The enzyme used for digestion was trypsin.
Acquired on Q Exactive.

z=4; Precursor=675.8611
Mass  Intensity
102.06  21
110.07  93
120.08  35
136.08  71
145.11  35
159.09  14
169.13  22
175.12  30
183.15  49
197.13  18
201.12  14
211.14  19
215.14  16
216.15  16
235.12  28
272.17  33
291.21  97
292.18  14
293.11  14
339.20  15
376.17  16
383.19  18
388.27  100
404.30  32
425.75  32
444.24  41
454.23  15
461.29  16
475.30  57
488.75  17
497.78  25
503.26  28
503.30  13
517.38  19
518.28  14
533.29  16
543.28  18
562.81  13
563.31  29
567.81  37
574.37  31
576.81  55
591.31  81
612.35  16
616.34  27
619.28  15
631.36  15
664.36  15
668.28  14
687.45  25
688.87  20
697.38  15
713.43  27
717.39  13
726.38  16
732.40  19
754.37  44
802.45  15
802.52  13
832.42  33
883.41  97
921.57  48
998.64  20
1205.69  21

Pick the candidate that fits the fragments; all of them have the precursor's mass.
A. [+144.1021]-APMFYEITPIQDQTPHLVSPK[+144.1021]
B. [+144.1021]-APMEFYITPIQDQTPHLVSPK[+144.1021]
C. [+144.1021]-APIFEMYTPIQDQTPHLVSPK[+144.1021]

Which one? A, [+144.1021]-APMFYEITPIQDQTPHLVSPK[+144.1021].

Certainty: very high
Ions assigned:
y1: 291.21
y2: 388.27
y3: 475.30
y4: 574.37
y5: 687.45
y7: 921.57
y7(2+): 461.29
y11(2+): 697.38
y13(2+): 802.45
b1: 216.15
b3: 444.24
b4: 591.31
b5: 754.37
b6: 883.41
y8-NH3(2+): 503.30
y11-NH3(2+): 688.87
a4: 563.31
a5: 726.38
int. PI-CO: 183.15
int. IT-H2O: 197.13
int. PI: 211.14
int. IT: 215.14
int. PH: 235.12
int. YE: 293.11
int. PIQ: 339.20
int. PMF: 376.17
int. PIQD: 454.23
int. PMFYE: 668.28
Imm-E: 102.06
Imm-H: 110.07
Imm-F: 120.08
Imm-Y: 136.08
whole tag: 145.11